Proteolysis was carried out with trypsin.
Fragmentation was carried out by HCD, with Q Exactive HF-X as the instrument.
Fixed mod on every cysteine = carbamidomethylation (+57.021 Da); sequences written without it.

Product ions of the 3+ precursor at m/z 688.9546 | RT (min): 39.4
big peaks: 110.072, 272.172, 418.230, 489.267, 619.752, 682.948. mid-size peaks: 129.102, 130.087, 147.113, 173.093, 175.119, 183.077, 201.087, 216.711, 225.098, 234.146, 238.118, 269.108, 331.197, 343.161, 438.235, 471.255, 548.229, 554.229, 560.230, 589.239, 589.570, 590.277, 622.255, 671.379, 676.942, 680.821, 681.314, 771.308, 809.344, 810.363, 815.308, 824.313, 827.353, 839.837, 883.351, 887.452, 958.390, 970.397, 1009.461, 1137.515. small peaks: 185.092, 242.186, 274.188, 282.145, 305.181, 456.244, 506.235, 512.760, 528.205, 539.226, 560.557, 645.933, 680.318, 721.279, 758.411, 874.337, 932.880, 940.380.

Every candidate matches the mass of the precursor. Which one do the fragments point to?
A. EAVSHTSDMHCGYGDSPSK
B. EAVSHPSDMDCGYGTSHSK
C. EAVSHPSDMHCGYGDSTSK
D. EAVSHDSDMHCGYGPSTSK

A, namely EAVSHTSDMHCGYGDSPSK. Ion types: b and y; matched: 18 for A, 7 for B, 7 for C and 7 for D.

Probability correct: 0.99
What each peak is:
| m/z | ion |
|---|---|
| 110.07 | immonium H |
| 129.10 | y1-18 |
| 130.09 | y1-17 |
| 147.11 | y1 |
| 173.09 | a2 |
| 183.08 | b2-18 |
| 185.09 | internal SP |
| 201.09 | b2 |
| 225.10 | internal SH |
| 234.15 | y2 |
| 269.11 | internal MH |
| 282.15 | b3-18 |
| 331.20 | y3 |
| 418.23 | y4 |
| 506.24 | b5-18 |
| 539.23 | b10-18^2 |
| 548.23 | b10^2 |
| 554.23 | y10^2 |
| 589.24 | y16^3 |
| 589.57 | y16^3 iso1 |
| 590.28 | y6 |
| 619.75 | y11^2 |
| 622.26 | y17^3 |
| 645.93 | y18^3 |
| 682.95 | precursor-18^3 |
| 771.31 | y14^2 |
| 809.34 | b8-18 |
| 810.36 | y8 |
| 815.31 | b15-18^2 |
| 824.31 | b15^2 |
| 827.35 | b8 |
| 839.84 | y15^2 |
| 874.34 | y16-18^2 |
| 883.35 | y16^2 |
| 932.88 | y17^2 |
| 940.38 | b9-18 |
| 958.39 | b9 |
| 970.40 | y9 |